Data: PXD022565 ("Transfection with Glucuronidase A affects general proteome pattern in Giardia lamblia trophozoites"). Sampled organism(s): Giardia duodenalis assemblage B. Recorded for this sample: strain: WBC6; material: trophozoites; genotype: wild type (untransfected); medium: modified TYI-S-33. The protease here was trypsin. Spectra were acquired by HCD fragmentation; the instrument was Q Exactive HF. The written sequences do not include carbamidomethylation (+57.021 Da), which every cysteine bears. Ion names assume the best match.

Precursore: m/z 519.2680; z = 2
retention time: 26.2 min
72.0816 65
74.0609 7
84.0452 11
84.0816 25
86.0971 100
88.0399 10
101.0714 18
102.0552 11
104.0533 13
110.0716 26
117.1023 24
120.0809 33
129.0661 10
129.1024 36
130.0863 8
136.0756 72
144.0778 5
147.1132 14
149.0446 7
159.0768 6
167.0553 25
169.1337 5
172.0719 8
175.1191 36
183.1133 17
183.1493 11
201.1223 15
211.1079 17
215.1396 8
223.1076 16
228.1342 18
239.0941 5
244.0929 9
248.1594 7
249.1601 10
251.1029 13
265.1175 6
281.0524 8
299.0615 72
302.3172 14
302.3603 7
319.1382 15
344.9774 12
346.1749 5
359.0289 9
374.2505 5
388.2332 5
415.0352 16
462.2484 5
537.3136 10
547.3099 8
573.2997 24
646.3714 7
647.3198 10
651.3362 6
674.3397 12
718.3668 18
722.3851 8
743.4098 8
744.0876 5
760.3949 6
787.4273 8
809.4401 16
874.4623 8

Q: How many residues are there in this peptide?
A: Peptide length = 9 residues.

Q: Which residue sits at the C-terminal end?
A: Arginine, symbol R.

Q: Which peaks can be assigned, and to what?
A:
  175.1191 y1 +R
  573.2997 y5
  787.4273 y7 +LT
  874.4623 y8 +S
  251.1029 b2 +YS
  346.1749 b3-H2O
  223.1076 a2
  72.0816 imm(V)
  74.0609 imm(T)
  86.0971 imm(L/I)
  88.0399 imm(D)
  136.0756 imm(Y)

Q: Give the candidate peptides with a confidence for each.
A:
  YSLTPDSVR | 99%

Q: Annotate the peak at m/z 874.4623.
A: What appears at m/z 874.4623 is y8, namely the last 8 residues (SLTPDSVR), charge 1+.

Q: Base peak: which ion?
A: The ion imm(L/I) accounts for m/z 86.0971: the immonium ion of leucine or isoleucine.